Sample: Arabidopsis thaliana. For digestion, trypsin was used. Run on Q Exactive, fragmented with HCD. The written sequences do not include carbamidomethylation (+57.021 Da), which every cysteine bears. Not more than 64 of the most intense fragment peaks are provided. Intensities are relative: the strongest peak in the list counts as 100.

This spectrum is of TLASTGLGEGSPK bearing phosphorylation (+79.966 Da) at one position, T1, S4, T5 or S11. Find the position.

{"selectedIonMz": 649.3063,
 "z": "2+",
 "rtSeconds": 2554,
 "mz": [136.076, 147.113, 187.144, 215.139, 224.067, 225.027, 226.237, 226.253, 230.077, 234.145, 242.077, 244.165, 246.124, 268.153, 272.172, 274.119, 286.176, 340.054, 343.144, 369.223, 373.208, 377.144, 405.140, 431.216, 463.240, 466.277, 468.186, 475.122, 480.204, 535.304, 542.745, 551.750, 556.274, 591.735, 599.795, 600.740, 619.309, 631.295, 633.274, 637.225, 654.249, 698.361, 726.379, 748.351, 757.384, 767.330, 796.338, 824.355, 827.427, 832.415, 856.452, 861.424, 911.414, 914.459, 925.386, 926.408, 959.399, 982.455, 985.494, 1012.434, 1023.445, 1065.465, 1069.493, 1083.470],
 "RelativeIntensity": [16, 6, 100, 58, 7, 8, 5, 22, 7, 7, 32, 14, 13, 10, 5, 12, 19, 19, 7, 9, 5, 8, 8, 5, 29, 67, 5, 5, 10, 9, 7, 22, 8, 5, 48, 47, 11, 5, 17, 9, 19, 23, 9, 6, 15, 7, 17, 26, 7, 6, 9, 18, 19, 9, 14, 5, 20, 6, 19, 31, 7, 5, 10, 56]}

On the basis of y6 at 654.249, y7 at 767.330 and y8 at 824.355, the site that fits is S11, not T5. The modification must be on S11, not on S4, to fit y6 at 654.249, y7 at 767.330 and y8 at 824.355. b2 at 215.139, y10 at 1012.434 and y11 at 1083.470 can be matched with the modification on S11, but not with it on T1. The position is S11, as in TLASTGLGEGS[+79.9663]PK.

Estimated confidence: confident, 99%
Annotation: 147.113 (y1) | 187.144 (a2) | 215.139 (b2) | 244.165 (y2) | 286.176 (b3) | 373.208 (b4) | 468.186 (y4) | 556.274 (y6-H3PO4) | 637.225 (y6-NH3) | 654.249 (y6) | 726.379 (y8-H3PO4) | 767.330 (y7) | 824.355 (y8) | 827.427 (y9-H3PO4) | 914.459 (y10-H3PO4) | 985.494 (y11-H3PO4) | 1012.434 (y10) | 1065.465 (y11-H2O) | 1083.470 (y11)